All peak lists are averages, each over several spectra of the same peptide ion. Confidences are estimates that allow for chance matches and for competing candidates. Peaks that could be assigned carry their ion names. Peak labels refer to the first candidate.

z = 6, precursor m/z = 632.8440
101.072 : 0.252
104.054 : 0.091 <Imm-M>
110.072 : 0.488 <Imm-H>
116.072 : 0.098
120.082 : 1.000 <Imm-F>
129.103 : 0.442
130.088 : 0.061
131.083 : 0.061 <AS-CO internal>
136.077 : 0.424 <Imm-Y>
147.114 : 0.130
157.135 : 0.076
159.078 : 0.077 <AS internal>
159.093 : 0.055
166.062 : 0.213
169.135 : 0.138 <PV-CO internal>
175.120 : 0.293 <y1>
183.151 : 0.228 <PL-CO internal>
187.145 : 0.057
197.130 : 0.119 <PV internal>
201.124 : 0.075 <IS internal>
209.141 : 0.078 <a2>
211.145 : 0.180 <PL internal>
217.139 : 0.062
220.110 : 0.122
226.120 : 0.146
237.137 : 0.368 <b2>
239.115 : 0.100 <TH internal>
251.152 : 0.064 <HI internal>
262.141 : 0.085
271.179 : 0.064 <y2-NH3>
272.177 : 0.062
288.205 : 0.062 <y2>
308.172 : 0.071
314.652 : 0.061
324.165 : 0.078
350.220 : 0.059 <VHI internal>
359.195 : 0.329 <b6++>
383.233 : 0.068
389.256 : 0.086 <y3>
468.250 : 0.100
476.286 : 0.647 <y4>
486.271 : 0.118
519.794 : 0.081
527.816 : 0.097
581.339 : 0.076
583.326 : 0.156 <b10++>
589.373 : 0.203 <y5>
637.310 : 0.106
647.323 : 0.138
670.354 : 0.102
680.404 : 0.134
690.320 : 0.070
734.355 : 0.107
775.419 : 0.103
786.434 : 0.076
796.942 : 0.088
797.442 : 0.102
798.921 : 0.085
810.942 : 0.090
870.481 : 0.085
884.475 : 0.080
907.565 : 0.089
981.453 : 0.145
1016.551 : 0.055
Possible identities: {"VHMVHITHPLVGDPVYGGRPRPPKGASEAFISTLR": 0.90}
Mods: none
Calculated monoisotopic mass: 3791.0206 Da
Explained intensity: 56%
Residues whose order the peaks leave open: V1-H2, M3-I6, T7-L10, V11-F30

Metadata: Biological source: Escherichia coli. Fragmentation type: HCD.